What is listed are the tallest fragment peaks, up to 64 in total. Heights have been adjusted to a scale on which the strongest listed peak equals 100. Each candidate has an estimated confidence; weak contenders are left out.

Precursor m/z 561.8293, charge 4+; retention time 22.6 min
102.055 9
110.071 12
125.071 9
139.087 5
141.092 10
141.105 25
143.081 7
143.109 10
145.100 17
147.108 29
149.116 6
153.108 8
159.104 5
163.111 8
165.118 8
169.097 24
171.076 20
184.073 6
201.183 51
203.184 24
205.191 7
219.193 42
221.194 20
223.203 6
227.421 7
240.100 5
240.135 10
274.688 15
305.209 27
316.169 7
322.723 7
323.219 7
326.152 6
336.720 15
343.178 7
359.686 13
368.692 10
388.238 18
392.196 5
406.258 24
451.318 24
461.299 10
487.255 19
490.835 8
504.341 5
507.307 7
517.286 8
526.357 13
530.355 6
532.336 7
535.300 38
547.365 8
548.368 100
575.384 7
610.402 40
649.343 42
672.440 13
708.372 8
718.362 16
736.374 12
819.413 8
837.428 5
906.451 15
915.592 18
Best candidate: (+304.21)-TENSTSTPAAK(+304.21)PK(+304.21) (confidence 99%)
Modifications: an iTRAQ 8-plex tag on the N-terminus, an iTRAQ 8-plex tag on K11 and an iTRAQ 8-plex tag on K13; Chemical formula: C76[13C]21H166N25[15N]3O31; Calculated mass: 2243.2889 Da; Mass error: -0.4 ppm; Matched intensity: 43%; Backbone bonds with an ion: 10 of 12; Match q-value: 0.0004; Protein match: Histone H1.0 (H1-0, A0A452DNW2); Measured neutral mass: 2243.288 Da; Order not shown by the fragments: S6-T7, P8-A9
Ion assignments:
* 451.318 = y1 +K(+304.21)
* 548.368 = y2 +P
* 274.688 = y2++
* 490.835 = y3++ +K(+304.21)
* 526.357 = y4++ +A
* 610.402 = y6++ +PA
* 406.258 = b1 +(+304.21)-T
* 535.300 = b2 +E
* 649.343 = b3 +N
* 736.374 = b4 +S
* 837.428 = b5 +T
* 530.355 = y2-H2O
* 517.286 = b2-H2O
* 718.362 = b4-H2O
* 819.413 = b5-H2O
* 906.451 = b6-H2O
* 507.307 = a2
* 240.135 = int(PAA)
* 102.055 = imm. E
* 305.209 = whole tag

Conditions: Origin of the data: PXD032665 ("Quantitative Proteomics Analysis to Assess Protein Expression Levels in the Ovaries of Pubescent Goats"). Biological source: Capra hircus. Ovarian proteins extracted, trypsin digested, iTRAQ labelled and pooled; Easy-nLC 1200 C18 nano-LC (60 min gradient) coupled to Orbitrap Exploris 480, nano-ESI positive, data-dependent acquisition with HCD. The sample was digested using trypsin.